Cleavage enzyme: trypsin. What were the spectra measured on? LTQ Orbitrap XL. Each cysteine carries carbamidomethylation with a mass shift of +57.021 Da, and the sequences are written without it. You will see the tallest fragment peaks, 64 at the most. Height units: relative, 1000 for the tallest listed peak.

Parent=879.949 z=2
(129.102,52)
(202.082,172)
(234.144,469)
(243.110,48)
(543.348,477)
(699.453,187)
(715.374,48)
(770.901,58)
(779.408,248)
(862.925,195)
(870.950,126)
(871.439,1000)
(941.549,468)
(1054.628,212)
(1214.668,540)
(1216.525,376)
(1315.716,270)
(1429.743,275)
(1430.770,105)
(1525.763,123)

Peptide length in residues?
Length: 15 residues.

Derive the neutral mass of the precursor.
Applying (m/z − 1.00728) × 2 yields 1757.883 Da.

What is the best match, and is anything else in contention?
  SNQNTCINQRPLVSK	near certain, 99%

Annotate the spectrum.
129.102 [y1-H2O]; 202.082 [b2]; 234.144 [y2]; 243.110 [internal NQ]; 543.348 [y5]; 699.453 [y6]; 715.374 [y12++]; 770.901 [y13-NH3++]; 779.408 [y13++]; 870.950 [parent-H2O++]; 871.439 [parent-NH3++]; 941.549 [y8]; 1054.628 [y9]; 1214.668 [y10]; 1216.525 [b10]; 1315.716 [y11]; 1429.743 [y12]; 1525.763 [b13]